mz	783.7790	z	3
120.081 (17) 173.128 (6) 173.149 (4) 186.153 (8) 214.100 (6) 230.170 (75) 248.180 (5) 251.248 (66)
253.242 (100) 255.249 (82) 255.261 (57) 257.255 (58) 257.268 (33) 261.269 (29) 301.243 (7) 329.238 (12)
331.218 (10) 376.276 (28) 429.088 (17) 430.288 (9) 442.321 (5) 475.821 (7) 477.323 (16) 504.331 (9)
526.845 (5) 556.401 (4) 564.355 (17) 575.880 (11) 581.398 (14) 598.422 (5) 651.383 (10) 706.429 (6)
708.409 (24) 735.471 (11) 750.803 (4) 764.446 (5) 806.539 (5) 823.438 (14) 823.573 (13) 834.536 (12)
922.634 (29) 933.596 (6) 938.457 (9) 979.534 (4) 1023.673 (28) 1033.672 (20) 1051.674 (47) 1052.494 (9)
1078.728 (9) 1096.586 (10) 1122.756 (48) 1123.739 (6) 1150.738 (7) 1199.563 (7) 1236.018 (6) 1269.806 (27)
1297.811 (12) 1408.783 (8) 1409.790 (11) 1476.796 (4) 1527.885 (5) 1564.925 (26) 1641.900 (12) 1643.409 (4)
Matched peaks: 376.276 is y1, 477.323 is y2, 564.355 is y3, 651.383 is y4, 708.409 is y5, 823.438 is y6, 938.457 is y7, 1052.494 is y8, 1199.563 is y9, 329.238 is b1, 442.321 is b2, 598.422 is b3, 475.821 is b7²⁺, 1051.674 is b8, 1150.738 is b9, 575.880 is b9²⁺, 1297.811 is b10, 706.429 is b11²⁺, 1641.900 is b13, 581.398 is b3-NH3, 735.471 is b5-NH3, 834.536 is b6-NH3, 933.596 is b7-NH3, 1033.672 is b8-H2O, 301.243 is a1, 1122.756 is a9, 120.081 is Imm-F, 230.170 is intact tag
Call: [+229.1629]-VLRPGVVTVFNDDGSSTK[+229.1629] (confident, 99%)
Molecular formula: C98[13C]8H175N25[15N]2O32
Precursor error: +2.0 ppm
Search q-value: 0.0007
Organism: Cyprinodon variegatus
Cleavage: one end was not made by the enzyme
Stretches of unproven order: P4-V7

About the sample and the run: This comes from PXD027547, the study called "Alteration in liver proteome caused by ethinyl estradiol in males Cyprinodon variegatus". Sample: Cyprinodon variegatus. Sample conditions: run type: fraction series; material: liver; sex: male; TMT mix: 5 ethinyl estradiol 100 ng/L pools and 5 solvent control (DMSO) pools; time: 7 days exposure. The proteins were cleaved with trypsin. Instrument: LTQ Orbitrap Elite.